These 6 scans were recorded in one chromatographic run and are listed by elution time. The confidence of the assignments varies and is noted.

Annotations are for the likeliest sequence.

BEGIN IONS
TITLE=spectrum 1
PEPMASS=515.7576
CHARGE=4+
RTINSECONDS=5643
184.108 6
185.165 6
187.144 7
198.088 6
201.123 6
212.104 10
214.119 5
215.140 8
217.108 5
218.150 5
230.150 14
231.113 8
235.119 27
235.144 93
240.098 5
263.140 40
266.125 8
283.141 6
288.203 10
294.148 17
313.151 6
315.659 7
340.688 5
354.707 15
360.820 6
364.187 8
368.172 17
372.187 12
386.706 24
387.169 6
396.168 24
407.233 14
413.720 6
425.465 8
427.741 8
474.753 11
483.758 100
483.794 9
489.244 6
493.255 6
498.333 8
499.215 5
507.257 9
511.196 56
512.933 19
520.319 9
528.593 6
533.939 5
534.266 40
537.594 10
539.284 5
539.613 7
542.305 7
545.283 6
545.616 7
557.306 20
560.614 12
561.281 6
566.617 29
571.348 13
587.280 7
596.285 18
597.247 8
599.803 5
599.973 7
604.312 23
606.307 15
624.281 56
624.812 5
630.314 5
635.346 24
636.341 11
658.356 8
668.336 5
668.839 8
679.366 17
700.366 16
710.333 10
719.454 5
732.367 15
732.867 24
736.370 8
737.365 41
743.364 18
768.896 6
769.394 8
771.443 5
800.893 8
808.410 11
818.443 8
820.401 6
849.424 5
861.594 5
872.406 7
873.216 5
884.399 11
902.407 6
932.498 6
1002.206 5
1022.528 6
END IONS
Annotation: none
Suggested sequence: unknown

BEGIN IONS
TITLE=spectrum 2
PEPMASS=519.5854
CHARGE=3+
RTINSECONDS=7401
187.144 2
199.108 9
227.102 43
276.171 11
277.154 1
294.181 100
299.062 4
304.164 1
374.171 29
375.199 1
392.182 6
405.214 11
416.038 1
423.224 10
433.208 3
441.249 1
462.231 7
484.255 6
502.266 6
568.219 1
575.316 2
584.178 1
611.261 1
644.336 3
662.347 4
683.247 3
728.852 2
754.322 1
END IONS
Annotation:
* 304.164 = y2
* 375.199 = y3
* 462.231 = y4
* 575.316 = y5
* 662.347 = y6
* 568.219 = b5
* 683.247 = b6
* 644.336 = y6-H2O
Suggested sequence: VSIEDDVISISAER with an aluminium ion in place of three protons (+23.958 Da) (unlocalised) [weak]

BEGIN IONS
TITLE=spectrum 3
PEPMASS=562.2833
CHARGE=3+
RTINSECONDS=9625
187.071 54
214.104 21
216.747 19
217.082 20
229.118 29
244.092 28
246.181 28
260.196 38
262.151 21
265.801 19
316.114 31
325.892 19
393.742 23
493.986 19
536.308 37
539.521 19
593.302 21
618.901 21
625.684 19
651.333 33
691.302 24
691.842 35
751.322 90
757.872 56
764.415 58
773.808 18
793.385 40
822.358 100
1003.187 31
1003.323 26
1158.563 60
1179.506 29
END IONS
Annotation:
* 260.196 = y2
* 536.308 = y4
* 651.333 = y5
* 764.415 = y6
* 1158.563 = y10
* 757.872 = y13^2
* 793.385 = y14^2
* 751.322 = b7
* 822.358 = b8
* 691.842 = y12-NH3^2
* 187.071 = AD internal
* 229.118 = LD internal
* 244.092 = DQ internal
Suggested sequence: VADQISDAVLDEFIK plus a sodium ion in place of a proton (+21.982 Da), site not determined [strong]
Protein's organism: Chlorobaculum tepidum

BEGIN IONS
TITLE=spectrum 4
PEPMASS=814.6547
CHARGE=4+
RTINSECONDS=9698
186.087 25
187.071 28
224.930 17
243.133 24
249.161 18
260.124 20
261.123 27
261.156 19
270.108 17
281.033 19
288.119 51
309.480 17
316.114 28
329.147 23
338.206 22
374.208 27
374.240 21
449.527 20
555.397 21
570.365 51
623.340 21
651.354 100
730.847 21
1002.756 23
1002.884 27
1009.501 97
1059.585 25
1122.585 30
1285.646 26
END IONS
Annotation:
* 651.354 = y5
* 1009.501 = y9
* 1122.585 = y10
* 1285.646 = y11
* 288.119 = b3
* 261.123 = y2-NH3
* 374.208 = y3-NH3
* 270.108 = b3-H2O
* 260.124 = a3
* 187.071 = GE internal
* 243.133 = EL internal
* 316.114 = GEE internal
* 329.147 = AEQ internal
Suggested sequence: TGEELSAEQIHELFQKEYIGATEPYLMK at M+1 [weak]

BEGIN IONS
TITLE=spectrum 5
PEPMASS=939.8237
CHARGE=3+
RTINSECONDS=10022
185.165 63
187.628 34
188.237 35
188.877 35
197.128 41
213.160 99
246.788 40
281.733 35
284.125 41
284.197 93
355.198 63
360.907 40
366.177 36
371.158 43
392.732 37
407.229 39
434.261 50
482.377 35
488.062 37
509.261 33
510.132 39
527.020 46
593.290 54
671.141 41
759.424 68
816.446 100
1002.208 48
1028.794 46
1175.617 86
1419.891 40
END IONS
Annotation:
* 434.261 = y4
* 759.424 = y7
* 816.446 = y8
* 213.160 = b2
* 284.197 = b3
* 185.165 = a2
* 284.125 = GPE internal
* 371.158 = PGSE internal
Suggested sequence: VLAYPVMPGSETIGQVMQVGPEVTSVK at M+1 [weak]

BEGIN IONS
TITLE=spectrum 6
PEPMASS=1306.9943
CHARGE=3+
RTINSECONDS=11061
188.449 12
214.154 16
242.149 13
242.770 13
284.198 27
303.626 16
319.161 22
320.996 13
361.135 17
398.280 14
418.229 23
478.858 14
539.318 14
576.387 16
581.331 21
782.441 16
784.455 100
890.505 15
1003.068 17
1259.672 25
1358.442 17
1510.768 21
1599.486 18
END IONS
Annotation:
* 319.161 = y3
* 418.229 = y4
* 784.455 = y8
* 1259.672 = y13
* 284.198 = b3
* 782.441 = b8
* 214.154 = QI-CO internal
* 242.149 = QI internal
* 581.331 = PGLVVD internal
Suggested sequence: AVIAAENIEAEVQKVEDMQ[Deamidated]QIVSYGVMSTPGLVVDGK [very weak] / AVIAAENIEAEVQKVEDMQQ[Deamidated]IVSYGVMSTPGLVVDGK [very weak] / AVIAAENIEAEVQ[Deamidated]KVEDMQQIVSYGVMSTPGLVVDGK [very weak] / AVIAAEN[Deamidated]IEAEVQKVEDMQQIVSYGVMSTPGLVVDGK [very weak]

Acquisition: Organism of origin: Chlorobaculum tepidum TLS. Sample conditions: material: whole cell lysate; time: 40 hours post incubation. Digestion was done with trypsin. These are HCD spectra.